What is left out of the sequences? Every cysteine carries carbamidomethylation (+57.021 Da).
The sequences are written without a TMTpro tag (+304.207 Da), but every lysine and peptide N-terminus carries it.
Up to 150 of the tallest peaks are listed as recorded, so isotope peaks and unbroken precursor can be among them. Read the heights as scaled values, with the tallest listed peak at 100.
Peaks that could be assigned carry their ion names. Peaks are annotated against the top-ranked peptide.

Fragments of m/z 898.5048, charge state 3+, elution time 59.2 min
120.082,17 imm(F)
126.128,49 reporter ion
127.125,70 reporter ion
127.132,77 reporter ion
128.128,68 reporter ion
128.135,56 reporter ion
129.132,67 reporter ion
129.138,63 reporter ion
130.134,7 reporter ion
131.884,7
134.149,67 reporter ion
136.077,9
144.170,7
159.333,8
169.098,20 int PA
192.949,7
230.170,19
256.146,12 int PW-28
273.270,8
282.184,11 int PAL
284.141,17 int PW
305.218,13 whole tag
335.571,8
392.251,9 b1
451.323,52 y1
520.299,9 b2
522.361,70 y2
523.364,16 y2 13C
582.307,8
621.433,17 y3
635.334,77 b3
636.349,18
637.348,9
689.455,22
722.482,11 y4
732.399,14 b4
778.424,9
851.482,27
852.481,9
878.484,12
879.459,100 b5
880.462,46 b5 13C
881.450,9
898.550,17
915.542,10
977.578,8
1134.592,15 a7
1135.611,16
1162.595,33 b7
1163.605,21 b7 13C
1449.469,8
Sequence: SQDPFPWPALANTLETVAK
Probability: 99%
Modifications: only the fixed ones | Formula: C112[13C]14H195N25[15N]4O35 | Calculated monoisotopic mass: 2692.4721 Da | Bond coverage: 10 of 18 | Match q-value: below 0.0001 | Protein match: Glutathione hydrolase 5 proenzyme (Ggt5, Q9Z2A9) | Measured neutral mass: 2692.493 Da | Order not shown by the fragments: P6-W7, P8-E15

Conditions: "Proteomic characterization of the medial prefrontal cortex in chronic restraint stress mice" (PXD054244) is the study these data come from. The sample was taken from Mus musculus. Conditions of this sample: material: medial prefrontal cortex. Digestion was done with trypsin. The experiment used Orbitrap Fusion Lumos as its mass spectrometer.